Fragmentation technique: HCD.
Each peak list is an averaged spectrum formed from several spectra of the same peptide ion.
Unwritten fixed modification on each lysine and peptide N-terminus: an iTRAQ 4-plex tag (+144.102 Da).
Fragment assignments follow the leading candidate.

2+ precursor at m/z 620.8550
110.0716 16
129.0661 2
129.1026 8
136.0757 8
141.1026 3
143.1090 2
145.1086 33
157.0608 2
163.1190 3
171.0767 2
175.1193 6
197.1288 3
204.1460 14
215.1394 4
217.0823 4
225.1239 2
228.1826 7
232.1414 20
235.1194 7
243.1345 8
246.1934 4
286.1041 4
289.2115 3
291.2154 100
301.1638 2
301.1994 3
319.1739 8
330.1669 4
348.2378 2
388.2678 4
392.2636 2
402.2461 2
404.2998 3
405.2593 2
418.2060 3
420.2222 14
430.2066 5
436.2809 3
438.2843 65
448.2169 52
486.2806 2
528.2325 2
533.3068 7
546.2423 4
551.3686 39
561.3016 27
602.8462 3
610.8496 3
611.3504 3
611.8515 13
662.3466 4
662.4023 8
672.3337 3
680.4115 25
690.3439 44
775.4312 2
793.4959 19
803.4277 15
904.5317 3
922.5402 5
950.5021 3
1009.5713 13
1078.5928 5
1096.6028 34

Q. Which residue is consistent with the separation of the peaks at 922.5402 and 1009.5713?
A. The step is 87.0311; serine (S) has residue mass 87.0320 and matches it.

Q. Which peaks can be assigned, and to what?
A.
145.1086 → intact tag
204.1460 → a(1)
215.1394 → internal EL-28
217.0823 → internal SE
225.1239 → internal EL-18
232.1414 → b(1)
243.1345 → internal EL
291.2154 → y(1)
301.1638 → b(2)-18
319.1739 → b(2)
330.1669 → internal SEL
420.2222 → a(3)
430.2066 → b(3)-18
438.2843 → y(2)
448.2169 → b(3)
533.3068 → a(4)
551.3686 → y(3)
561.3016 → b(4)
611.8515 → parent-18(2+)
662.3466 → a(5)
662.4023 → y(4)-18
672.3337 → b(5)-18
680.4115 → y(4)
690.3439 → b(5)
775.4312 → a(6)
793.4959 → y(5)
803.4277 → b(6)
904.5317 → y(6)-18
922.5402 → y(6)
950.5021 → b(7)
1009.5713 → y(7)

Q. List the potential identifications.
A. SSELELFK
Confidence in the match: confident, 99%

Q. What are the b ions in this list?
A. b1, b2, b3, b4, b5, b6 and b7.

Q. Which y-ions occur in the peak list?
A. y1, y2, y3, y4, y5, y6 and y7.